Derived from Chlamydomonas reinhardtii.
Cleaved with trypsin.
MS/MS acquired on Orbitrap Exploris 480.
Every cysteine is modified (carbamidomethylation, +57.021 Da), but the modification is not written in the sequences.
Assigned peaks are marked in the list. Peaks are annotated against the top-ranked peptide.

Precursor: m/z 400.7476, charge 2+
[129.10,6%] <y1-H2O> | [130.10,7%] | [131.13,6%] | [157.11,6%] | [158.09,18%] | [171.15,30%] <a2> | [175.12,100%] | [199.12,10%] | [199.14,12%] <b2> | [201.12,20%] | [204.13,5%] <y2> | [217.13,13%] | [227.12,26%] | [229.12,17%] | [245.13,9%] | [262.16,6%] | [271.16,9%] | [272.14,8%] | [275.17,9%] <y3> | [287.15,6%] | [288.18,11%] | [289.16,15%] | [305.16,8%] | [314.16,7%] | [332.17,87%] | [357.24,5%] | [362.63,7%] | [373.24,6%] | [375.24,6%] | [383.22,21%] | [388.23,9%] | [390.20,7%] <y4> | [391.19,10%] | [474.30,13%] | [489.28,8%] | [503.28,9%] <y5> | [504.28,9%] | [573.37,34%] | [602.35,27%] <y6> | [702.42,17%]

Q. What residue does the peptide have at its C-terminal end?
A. K (lysine).

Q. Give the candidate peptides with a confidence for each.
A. VVVLDAGK [very high, 99%]
Looks chimeric with: VEVVTVR, 2+, precursor 401.24. Ions: y1 175.12, b2 229.12, y3 375.24, y4 474.30, y5 573.37, y6 702.42